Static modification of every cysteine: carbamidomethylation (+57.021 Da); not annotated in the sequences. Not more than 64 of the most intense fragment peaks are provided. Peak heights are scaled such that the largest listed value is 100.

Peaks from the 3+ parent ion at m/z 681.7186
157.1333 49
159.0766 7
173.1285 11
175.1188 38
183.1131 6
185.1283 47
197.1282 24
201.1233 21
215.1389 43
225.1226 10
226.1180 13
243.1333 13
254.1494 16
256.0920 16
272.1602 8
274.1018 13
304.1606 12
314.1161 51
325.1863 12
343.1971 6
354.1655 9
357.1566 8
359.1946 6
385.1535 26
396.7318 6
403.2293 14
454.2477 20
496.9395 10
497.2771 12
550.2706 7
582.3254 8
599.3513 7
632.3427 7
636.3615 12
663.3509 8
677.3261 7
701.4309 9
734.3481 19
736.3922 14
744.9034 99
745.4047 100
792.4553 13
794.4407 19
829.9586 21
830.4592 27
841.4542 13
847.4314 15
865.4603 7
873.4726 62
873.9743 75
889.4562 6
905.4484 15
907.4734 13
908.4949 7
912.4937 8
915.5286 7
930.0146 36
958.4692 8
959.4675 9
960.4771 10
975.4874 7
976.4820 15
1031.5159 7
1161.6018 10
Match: ALLSAVPQLKDDRPNHIR (prob. 0.99)
PTMs: none; Formula: C89H151N29O26; Calculated monoisotopic mass: 2042.1385 Da; Bonds covered: 10 of 17; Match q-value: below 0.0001; Protein: Oligopeptide/dipeptide ABC transporter, ATP-binding protein (SPO3778, Q5LLY7); Taxon: Ruegeria pomeroyi; Measured neutral mass: 2042.134 Da; Residues whose order the peaks leave open: A1-L2, P7-Q8, L9-D11, P14-I17
Fragment assignments:
- a2, 157.1333
- y1, 175.1188
- b2, 185.1283
- int(LSA-H2O), 254.1494
- int(LSA), 272.1602
- int(VPQ), 325.1863
- y6++, 396.7318
- y7++, 454.2477
- int(PQLKD), 582.3254
- y10++, 632.3427
- y5, 636.3615
- y12-NH3++, 736.3922
- y12++, 744.9034
- y12++ M+1, 745.4047
- y6, 792.4553
- y13++, 794.4407
- y14++, 829.9586
- y14++ M+1, 830.4592
- y15++, 873.4726
- y15++ M+1, 873.9743
- y7, 907.4734
- y16++, 930.0146

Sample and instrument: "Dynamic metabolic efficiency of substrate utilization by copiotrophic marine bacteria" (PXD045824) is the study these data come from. Species listed for the study: Alteromonas macleodii and Ruegeria pomeroyi DSS-3. Sample details: strain: DSS-3; material: cells; medium: acetate. enzyme=trypsin. Spectra were acquired on Orbitrap Fusion.